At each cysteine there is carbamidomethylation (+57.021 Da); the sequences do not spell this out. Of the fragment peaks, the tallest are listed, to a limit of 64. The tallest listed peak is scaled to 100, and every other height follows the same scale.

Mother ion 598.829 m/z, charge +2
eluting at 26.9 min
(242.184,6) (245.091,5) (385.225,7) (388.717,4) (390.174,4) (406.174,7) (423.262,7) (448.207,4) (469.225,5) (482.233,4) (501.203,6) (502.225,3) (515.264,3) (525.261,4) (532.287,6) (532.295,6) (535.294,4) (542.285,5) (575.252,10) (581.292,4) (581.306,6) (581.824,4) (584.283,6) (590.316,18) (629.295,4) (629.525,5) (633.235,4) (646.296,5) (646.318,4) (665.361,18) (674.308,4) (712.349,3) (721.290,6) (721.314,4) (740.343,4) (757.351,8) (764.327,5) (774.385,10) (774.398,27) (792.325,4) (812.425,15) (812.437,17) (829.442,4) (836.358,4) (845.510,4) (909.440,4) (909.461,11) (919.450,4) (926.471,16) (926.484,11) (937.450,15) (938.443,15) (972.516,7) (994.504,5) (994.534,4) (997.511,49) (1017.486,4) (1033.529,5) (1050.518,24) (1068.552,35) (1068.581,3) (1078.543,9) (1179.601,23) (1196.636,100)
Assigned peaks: 242.184 = y2-H2O, 385.225 = b4, 390.174 = internal FNQ, 406.174 = internal NQY, 423.262 = y3, 469.225 = b8(2+), 515.264 = b5-NH3, 532.287 = b5, 590.316 = precursor-NH3(2+), 629.295 = b6-NH3, 665.361 = y5, 757.351 = b7-NH3, 774.385 = b7, 812.425 = y6, 909.440 = y7-NH3, 909.461 = a8, 919.450 = b8-H2O, 926.471 = y7, 937.450 = b8, 997.511 = y8, 1033.529 = b9-NH3, 1050.518 = b9, 1068.552 = y9, 1196.636 = precursor
Peptide call: KAANFNQYLK (0.99)
Modifications: none
Share of listed intensity explained: 59%
Cleavages seen: 8 of 9
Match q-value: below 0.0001
Source protein: Uncharacterized protein (D1632_10240, A0A3M7LB22)
Residues: 407-416
Taxon: Chryseobacterium nematophagum
Observed mass: 1195.643 Da

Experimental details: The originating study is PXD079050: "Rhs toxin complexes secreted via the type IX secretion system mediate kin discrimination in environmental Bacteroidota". The sample under study is from Chryseobacterium nematophagum. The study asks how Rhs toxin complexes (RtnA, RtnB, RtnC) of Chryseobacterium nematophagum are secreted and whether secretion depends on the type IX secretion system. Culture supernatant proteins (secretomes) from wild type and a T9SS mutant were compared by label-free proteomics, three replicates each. Overnight culture supernatants were filtered and proteins precipitated with TCA, then digested with trypsin by FASP. Peptides were run by nanoLC on a C18 Aurora column coupled to a timsTOF HT in DDA-PASEF mode. Sample details: material: culture supernatant (secreted proteins); genotype: wild type; time: overnight culture; extract: TCA precipitation. Protein cleavage by trypsin. Run on timsTOF HT.